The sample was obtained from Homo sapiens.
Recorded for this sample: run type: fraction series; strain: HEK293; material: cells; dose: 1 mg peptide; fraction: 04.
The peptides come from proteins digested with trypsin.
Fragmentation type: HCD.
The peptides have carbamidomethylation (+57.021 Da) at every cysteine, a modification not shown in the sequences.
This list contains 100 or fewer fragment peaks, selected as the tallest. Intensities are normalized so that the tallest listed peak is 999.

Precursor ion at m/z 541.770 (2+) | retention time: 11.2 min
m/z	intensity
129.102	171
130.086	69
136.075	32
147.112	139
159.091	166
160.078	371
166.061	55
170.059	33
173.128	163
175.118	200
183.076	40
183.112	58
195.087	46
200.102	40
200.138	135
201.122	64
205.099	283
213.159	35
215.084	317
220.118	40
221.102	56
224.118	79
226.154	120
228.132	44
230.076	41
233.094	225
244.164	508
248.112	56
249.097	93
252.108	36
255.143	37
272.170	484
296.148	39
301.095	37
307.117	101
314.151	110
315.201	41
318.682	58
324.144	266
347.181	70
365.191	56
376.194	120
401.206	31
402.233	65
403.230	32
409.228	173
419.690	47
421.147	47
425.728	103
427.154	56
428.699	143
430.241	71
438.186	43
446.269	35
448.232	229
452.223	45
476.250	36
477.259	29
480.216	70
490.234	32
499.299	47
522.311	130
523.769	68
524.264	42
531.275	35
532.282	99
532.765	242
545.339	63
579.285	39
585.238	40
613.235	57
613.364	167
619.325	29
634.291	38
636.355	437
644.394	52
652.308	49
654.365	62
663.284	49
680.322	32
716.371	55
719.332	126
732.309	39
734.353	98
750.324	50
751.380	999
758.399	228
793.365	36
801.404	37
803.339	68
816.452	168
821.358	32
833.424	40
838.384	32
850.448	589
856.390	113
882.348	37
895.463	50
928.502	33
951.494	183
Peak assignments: 175.12 y1, 272.17 y2, 409.23 y3, 522.31 y4, 636.36 y5, 318.68 y5 2+, 751.38 y6, 376.19 y6 2+, 850.45 y7, 425.73 y7 2+, 951.49 y8, 476.25 y8 2+, 233.09 b2, 255.14 y2-NH3, 619.33 y5-NH3, 734.35 y6-NH3, 833.42 y7-NH3, 215.08 b2-H2O, 314.15 b3-H2O, 793.37 b7-H2O, 205.10 a2, 532.77 p-H2O 2+, 173.13 internal TV-CO, 183.11 internal TV-H2O, 200.14 internal NL-CO, 201.12 internal TV, 228.13 internal NL, 230.08 internal N[Deamidated]N, 365.19 internal NLH, 480.22 internal N[Deamidated]NLH
Candidate peptides:
1. MTVN[Deamidated]NLHPR (99%)
Modified residues: deamidation on N4
Formula: C45H75N15O14S
Theoretical neutral mass: 1081.5339 Da
Bonds covered: 8 of 8
Organism: Homo sapiens